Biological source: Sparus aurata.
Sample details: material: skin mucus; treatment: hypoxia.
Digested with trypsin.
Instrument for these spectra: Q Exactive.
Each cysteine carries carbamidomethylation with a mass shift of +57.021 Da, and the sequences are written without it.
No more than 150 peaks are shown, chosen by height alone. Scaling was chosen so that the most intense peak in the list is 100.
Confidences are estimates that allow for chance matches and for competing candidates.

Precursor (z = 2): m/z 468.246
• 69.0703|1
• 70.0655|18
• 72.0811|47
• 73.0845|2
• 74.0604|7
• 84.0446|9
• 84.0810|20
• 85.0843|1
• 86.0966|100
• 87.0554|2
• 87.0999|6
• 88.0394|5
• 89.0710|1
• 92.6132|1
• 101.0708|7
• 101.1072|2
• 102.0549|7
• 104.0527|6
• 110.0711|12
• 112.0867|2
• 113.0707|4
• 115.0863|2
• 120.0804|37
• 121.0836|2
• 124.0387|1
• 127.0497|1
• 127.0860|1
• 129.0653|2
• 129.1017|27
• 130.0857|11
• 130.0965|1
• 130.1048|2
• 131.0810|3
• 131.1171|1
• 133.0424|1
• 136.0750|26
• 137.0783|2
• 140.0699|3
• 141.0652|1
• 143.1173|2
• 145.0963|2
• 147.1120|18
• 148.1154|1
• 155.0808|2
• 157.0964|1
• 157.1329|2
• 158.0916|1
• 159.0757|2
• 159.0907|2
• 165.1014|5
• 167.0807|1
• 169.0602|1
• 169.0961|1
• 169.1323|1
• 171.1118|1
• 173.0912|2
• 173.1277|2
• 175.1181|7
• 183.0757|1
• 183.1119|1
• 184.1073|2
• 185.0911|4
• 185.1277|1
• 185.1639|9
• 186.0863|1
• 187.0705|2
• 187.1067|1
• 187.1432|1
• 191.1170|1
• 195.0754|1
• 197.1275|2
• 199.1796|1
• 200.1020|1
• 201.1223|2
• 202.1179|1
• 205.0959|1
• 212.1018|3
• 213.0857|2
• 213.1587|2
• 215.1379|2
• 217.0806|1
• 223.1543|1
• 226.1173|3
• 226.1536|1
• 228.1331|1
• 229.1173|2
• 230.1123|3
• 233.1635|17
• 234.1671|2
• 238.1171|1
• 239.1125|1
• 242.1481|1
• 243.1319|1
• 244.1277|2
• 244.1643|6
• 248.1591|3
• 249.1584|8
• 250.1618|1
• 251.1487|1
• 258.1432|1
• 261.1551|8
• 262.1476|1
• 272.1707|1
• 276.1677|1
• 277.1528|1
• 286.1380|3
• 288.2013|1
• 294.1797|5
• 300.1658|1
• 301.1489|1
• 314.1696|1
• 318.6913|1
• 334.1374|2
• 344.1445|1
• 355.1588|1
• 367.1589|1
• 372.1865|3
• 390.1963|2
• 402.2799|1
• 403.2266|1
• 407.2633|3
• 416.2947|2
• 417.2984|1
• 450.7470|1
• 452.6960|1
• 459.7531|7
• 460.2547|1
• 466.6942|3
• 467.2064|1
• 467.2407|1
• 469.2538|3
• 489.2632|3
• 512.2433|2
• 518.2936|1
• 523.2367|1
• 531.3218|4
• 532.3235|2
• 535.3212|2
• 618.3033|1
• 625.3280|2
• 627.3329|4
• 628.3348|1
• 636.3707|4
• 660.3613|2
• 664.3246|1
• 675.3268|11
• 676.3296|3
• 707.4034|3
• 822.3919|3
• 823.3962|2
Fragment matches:
| m/z | ion |
|---|---|
| 147.1120 | y1 +K |
| 390.1963 | y3 +EN |
| 489.2632 | y4 +V |
| 618.3033 | y5 +E |
| 822.3919 | y7 +FG |
| 261.1551 | b2 +LF |
| 675.3268 | b6 |
| 129.1017 | y1-H2O |
| 130.0857 | y1-NH3 |
| 244.1277 | y2-NH3 |
| 372.1865 | y3-H2O |
| 301.1489 | y5-NH3++ |
| 300.1658 | b3-H2O |
| 233.1635 | a2 |
| 159.0757 | internal-GE-CO |
| 169.0602 | internal-GE-H2O |
| 187.0705 | internal-GE |
| 201.1223 | internal-EV-CO |
| 205.0959 | internal-FG |
| 229.1173 | internal-EV |
| 286.1380 | internal-GEV |
| 334.1374 | internal-FGE |
| 72.0811 | Imm-V |
| 84.0446 | Imm-E-H2O |
| 84.0810 | Imm-K-NH3 |
| 86.0966 | Imm-L/I |
| 87.0554 | Imm-N |
| 101.1072 | Imm-K |
| 102.0549 | Imm-E |
| 120.0804 | Imm-F |
| 73.0845 | Imm-V iso1 |
| 85.0843 | Imm-K-NH3 iso1 |
| 87.0999 | Imm-L/I iso1 |
| 121.0836 | Imm-F iso1 |
| 130.1048 | y1-H2O iso1 |
| 148.1154 | y1 iso1 |
| 234.1671 | a2 iso1 |
| 676.3296 | b6 iso1 |
| 823.3962 | y7 iso1 |
Potential peptides:
#1 LFGEVENK, probability 0.99
Formula: C42H66N10O14 | Monoisotopic mass: 934.4760 Da | Cleavages seen: 7 of 7 | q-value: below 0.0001 | Precursor neutral mass: 934.477 Da | Residues whose order the peaks leave open: none
Another precursor seems to contribute: QTATQLFK [z=2] - b2 230.1123, y2 294.1797, y3 407.2633, y4 535.3212, y5 636.3707, y6 707.4034